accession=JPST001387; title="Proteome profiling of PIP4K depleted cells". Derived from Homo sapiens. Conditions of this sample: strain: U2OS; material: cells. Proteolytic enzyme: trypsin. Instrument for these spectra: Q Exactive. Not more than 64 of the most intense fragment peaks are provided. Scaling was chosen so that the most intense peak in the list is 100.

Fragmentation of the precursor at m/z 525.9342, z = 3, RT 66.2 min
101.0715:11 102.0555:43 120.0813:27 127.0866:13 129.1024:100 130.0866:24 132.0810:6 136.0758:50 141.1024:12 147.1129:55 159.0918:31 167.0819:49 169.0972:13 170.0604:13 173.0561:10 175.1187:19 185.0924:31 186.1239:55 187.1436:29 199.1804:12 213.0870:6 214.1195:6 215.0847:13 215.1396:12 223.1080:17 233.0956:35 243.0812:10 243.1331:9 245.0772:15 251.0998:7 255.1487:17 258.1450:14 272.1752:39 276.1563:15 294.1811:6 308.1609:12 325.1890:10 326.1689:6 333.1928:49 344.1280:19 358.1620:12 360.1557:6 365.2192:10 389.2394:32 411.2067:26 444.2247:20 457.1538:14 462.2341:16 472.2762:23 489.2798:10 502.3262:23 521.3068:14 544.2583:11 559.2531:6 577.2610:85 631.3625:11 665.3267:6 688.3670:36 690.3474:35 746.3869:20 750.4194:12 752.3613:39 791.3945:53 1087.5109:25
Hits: {"NVKFPDEDEILEK": 0.99}
Modifications: none
Calculated mass: 1574.7828 Da
Mass error: -1.3 ppm
Explained intensity: 35%
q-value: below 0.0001
Protein match: Eukaryotic translation initiation factor 2 subunit 2 (EIF2S2, P20042)
Position in protein: 130-142
Organism: Homo sapiens
Measured neutral mass: 1574.781 Da
Order not shown by the fragments: N1-V2, K3-F4, P5-E7
Annotation: 102.0555 E immonium, 120.0813 F immonium, 129.1024 y1-18, 130.0866 y1-17, 147.1129 y1, 186.1239 a2, 214.1195 b2, 258.1450 y2-18, 276.1563 y2, 325.1890 b3-17, 358.1620 internal-DEI, 360.1557 internal-FPD, 389.2394 y3, 457.1538 internal-PDED, 489.2798 b4, 502.3262 y4, 544.2583 y9^2, 631.3625 y5, 746.3869 y6, 1087.5109 y9